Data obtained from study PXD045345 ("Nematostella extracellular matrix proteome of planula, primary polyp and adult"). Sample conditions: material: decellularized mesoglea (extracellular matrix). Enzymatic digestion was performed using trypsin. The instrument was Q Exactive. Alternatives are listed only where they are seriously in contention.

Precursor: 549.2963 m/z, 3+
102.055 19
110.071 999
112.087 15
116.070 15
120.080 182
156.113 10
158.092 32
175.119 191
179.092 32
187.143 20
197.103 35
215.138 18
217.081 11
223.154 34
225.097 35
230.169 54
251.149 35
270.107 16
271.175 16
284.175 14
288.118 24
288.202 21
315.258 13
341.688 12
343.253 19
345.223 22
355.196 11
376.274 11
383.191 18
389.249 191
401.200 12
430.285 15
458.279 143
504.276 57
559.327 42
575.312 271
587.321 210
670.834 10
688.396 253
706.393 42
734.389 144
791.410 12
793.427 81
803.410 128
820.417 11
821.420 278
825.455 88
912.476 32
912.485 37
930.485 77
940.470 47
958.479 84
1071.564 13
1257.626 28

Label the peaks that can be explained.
{"imm(E)": 102.055, "imm(H)": 110.071, "imm(R-NH3)": 112.087, "imm(F)": 120.080, "y1-NH3": 158.092, "y1": 175.119, "int. TI-CO": 187.143, "int. SH-CO": 197.103, "int. TI": 215.138, "int. DT": 217.081, "int. HL-CO": 223.154, "int. SH": 225.097, "tag ion": 230.169, "int. HL": 251.149, "int. ADT-H2O": 270.107, "y2-NH3": 271.175, "int. ADT": 288.118, "y2": 288.202, "a1": 315.258, "b1": 343.253, "y3": 389.249, "int. LADT": 401.200, "a2": 430.285, "b2": 458.279, "y4": 504.276, "a3": 559.327, "y5": 575.312, "b3": 587.321, "b10-H2O^2": 670.834, "y6": 688.396, "a4": 706.393, "b4": 734.389, "a5": 793.427, "b5-H2O": 803.410, "b5": 821.420, "y7": 825.455, "y8": 912.485, "a6": 930.485, "b6-H2O": 940.470, "b6": 958.479, "b7": 1071.564, "b9": 1257.626}

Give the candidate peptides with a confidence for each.
(+229.16)-LDEFSHLADTIR
P(correct): 0.99

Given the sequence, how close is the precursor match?
Theory gives m/z 549.2964; the error is then -0.2 ppm.

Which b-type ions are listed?
b1, b2, b3, b4, b5, b6, b7 and b9.

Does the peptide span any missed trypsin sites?
Zero.

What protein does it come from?
Uncharacterized protein (NEMVEDRAFT_v1g248510, A7T1G1), residues 55 to 66.